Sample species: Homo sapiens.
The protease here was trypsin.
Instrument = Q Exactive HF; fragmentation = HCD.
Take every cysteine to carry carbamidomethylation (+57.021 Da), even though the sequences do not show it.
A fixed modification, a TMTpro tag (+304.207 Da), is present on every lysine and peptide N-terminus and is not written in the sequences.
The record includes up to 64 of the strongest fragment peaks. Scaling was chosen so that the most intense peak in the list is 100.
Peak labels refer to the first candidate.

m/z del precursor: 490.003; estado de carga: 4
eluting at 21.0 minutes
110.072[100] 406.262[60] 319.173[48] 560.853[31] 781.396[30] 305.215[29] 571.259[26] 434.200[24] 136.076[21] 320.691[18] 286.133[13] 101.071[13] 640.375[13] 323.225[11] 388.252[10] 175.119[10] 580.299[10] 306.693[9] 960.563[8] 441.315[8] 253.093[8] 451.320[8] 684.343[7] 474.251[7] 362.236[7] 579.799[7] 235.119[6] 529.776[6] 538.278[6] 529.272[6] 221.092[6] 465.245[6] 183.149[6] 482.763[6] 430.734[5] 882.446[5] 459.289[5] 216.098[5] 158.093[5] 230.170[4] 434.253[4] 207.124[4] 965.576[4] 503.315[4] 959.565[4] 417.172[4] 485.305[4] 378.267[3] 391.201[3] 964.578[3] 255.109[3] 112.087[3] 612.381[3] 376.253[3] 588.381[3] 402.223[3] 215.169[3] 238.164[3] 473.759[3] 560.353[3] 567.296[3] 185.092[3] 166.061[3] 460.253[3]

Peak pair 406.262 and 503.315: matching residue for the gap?
With a residue mass of 97.053, proline (P) matches the gap of 97.053.

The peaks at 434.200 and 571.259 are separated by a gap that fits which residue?
The peaks are 137.059 apart, matching histidine (H) with residue mass 137.059.

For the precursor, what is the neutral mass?
1955.983 Da, obtained as 4 × (m/z − 1.00728).

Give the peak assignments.
175.119: y(1) | 319.173: y(3) | 434.200: y(4) | 571.259: y(5) | 286.133: y(5)^2 | 684.343: y(6) | 781.396: y(7) | 391.201: y(7)^2 | 882.446: y(8) | 406.262: b(1) | 503.315: b(2) | 640.375: b(3) | 320.691: b(3)^2 | 402.223: b(4)^2 | 430.734: b(5)^2 | 474.251: b(6)^2 | 538.278: b(7)^2 | 158.093: y(1)-NH3 | 417.172: y(4)-NH3 | 485.305: b(2)-H2O | 465.245: b(6)-H2O^2 | 529.272: b(7)-H2O^2 | 579.799: b(8)-H2O^2 | 378.267: a(1) | 612.381: a(3) | 207.124: PH-CO internal | 216.098: SQ internal | 221.092: YG internal | 235.119: PH internal | 253.093: HD internal | 101.071: Imm-Q | 110.072: Imm-H | 112.087: Imm-R-NH3 | 136.076: Imm-Y | 305.215: tag ion | 529.776: b(7)-H2O^2 M+1 | 580.299: b(8)-H2O^2 M+1

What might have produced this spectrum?
TPHYGSQTPLHDGSR (0.99)